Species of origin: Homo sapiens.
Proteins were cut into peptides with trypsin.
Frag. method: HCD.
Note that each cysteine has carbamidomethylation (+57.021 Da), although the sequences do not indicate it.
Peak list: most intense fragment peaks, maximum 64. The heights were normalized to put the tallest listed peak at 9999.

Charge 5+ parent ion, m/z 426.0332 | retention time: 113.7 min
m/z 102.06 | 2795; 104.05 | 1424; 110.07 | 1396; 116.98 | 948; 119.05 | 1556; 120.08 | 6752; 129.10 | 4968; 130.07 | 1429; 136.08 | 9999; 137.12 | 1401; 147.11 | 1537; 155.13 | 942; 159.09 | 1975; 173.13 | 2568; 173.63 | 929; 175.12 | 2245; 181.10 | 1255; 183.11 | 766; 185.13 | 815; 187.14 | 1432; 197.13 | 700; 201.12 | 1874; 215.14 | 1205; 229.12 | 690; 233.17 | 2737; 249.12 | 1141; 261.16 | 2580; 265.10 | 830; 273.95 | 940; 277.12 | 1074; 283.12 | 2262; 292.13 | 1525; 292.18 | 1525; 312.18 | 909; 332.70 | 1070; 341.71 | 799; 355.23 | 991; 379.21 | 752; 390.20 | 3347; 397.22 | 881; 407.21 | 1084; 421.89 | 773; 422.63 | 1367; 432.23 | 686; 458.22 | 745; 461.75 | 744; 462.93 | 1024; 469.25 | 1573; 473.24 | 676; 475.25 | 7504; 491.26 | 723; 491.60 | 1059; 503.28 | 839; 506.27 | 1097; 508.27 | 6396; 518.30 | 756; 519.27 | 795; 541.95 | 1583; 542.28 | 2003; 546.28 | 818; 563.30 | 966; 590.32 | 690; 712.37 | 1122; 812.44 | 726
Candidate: LFELTVERTPEEEKLHR
Confidence in the match: very strong, 99%
Molecular formula: C94H152N26O30
Precursor mass error: +6.0 ppm
Share of listed intensity explained: 52%
Bonds covered: 10 of 16
From protein: VIP36-like protein (LMAN2L, Q9H0V9)
Order not shown by the fragments: L1-F2, R8-T9, P10-E12, E13-L15
Annotated peaks:
102.06: immonium E
110.07: immonium H
120.08: immonium F
173.13: int(TV-CO)
175.12: y1
183.11: int(TV-H2O)
187.14: int(LT-CO)
197.13: int(LT-H2O)
201.12: int(TV)
215.14: int(LT)
229.12: int(VE)
233.17: a2
249.12: int(FE-CO)
261.16: b2
277.12: int(FE)
312.18: y2
332.70: y5-H2O(2+)
341.71: y5(2+)
390.20: b3
397.22: y6-H2O(2+)
422.63: parent-NH3(5+)
432.23: y10(3+)
461.75: y7-H2O(2+)
475.25: y11(3+)
503.28: b4
508.27: y12(3+)
519.27: y8(2+)
541.95: y13(3+)
712.37: y11(2+)